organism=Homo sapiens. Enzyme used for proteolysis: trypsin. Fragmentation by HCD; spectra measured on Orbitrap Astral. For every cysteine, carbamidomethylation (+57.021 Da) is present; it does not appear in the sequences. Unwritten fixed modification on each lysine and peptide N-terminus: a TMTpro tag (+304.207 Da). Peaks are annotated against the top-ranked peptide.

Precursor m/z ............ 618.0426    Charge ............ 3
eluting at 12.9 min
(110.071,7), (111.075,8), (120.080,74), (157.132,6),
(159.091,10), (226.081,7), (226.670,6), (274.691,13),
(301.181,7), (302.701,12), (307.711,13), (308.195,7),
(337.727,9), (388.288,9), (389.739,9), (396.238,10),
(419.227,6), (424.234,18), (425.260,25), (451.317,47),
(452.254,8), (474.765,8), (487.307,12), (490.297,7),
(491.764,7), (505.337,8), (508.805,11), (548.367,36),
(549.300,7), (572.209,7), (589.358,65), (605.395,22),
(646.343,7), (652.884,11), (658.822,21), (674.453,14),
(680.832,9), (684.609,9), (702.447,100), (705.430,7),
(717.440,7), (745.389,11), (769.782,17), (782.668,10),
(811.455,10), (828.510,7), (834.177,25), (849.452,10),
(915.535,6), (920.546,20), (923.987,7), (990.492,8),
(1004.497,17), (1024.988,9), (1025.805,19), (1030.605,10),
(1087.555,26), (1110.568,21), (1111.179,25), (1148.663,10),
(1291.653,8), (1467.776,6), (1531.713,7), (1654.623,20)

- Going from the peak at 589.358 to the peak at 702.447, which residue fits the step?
  The gap is 113.089, which matches leucine or isoleucine (L/I), residue mass 113.084.

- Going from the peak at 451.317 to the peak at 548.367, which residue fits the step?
  Spacing 97.050 -> proline (P), residue mass 97.053.

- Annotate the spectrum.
  120.080 = imm. F, 274.691 = y2^2, 451.317 = y1, 548.367 = y2, 589.358 = b3, 605.395 = y3, 674.453 = a4, 702.447 = b4, 915.535 = y6-NH3, 920.546 = b6, 1148.663 = b8

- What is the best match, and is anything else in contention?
  GLNIFAVEVGPK
Est. probability: 99%

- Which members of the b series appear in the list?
  b3, b4, b6 and b8.

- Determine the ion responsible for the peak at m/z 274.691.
  What appears at m/z 274.691 is y2^2, namely the last 2 residues (PK), charge 2+.

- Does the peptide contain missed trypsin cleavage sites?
  Zero.